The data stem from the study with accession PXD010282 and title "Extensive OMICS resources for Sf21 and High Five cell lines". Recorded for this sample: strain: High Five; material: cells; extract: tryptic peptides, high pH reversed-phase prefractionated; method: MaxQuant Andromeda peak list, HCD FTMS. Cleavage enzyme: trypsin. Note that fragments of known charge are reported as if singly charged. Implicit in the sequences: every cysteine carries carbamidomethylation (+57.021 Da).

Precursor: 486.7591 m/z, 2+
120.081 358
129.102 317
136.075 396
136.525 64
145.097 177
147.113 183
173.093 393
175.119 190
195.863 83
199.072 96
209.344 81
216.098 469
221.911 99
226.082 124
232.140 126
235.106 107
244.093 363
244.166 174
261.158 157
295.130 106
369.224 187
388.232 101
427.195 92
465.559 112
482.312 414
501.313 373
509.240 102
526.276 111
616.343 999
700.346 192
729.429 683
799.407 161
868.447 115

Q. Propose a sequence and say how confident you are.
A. NEIDINVR (0.98)

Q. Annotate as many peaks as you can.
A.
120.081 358 ?
129.102 317 ?
136.075 396 ?
136.525 64 ?
145.097 177 ?
147.113 183 ?
173.093 393 ?
175.119 190 y1+
195.863 83 ?
199.072 96 ?
209.344 81 ?
216.098 469 a2+
221.911 99 ?
226.082 124 b2-H2O+
232.140 126 ?
235.106 107 ?
244.093 363 b2+
244.166 174 ?
261.158 157 ?
295.130 106 ?
369.224 187 ?
388.232 101 y3+
427.195 92 ?
465.559 112 ?
482.312 414 ?
501.313 373 y4+
509.240 102 ?
526.276 111 ?
616.343 999 y5+
700.346 192 ?
729.429 683 y6+
799.407 161 ?
868.447 115 ?